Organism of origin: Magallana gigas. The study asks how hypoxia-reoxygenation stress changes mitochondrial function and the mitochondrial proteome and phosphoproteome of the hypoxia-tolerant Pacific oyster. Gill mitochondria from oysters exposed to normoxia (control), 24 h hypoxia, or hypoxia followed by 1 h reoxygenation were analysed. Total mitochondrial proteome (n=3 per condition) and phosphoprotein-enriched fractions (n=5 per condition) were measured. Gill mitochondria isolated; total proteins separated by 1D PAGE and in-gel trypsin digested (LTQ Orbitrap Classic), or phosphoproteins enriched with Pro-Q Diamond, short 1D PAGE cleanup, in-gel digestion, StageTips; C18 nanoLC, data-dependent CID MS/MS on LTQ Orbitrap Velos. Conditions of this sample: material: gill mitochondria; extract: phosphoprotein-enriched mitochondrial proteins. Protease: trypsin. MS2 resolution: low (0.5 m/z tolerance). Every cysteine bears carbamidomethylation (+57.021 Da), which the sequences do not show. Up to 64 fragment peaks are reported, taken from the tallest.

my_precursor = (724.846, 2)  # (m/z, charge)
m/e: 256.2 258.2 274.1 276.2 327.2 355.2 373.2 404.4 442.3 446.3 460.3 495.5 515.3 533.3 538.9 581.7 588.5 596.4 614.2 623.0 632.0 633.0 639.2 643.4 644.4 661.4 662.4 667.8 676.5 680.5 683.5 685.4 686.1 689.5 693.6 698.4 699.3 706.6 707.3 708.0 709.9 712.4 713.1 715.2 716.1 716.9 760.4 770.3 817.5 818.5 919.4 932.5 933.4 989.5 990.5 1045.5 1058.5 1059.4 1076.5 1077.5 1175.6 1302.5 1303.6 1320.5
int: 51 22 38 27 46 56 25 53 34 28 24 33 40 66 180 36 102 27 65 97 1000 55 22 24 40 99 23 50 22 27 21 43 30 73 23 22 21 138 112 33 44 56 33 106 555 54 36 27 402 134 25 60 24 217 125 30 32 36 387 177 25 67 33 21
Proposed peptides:
#1 ADSVSGDGVQEKEK (confidence 99%)
PTMs: none
Explained intensity: 78%
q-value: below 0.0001
Order not fixed by the main ion series: A1-D2
Peak labels:
- 256.2: b3-H2O
- 258.2: y2-H2O
- 274.1: b3
- 276.2: y2
- 355.2: b4-H2O
- 373.2: b4
- 404.4: y3
- 442.3: b5-H2O
- 460.3: b5
- 515.3: y4-H2O
- 533.3: y4
- 538.9: y10++
- 588.5: y11++
- 614.2: b7-H2O
- 623.0: y12-H2O++
- 632.0: y12++
- 644.4: y5-NH3
- 661.4: y5
- 662.4: y5 M+1
- 716.1: precursor-H2O++
- 760.4: y6
- 770.3: b9-H2O
- 817.5: y7
- 818.5: y7 M+1
- 932.5: y8
- 933.4: y8 M+1
- 989.5: y9
- 990.5: y9 M+1
- 1045.5: b11
- 1058.5: y10-H2O
- 1059.4: y10-NH3
- 1076.5: y10
- 1077.5: y10 M+1
- 1175.6: y11
- 1302.5: b13
- 1303.6: b13 M+1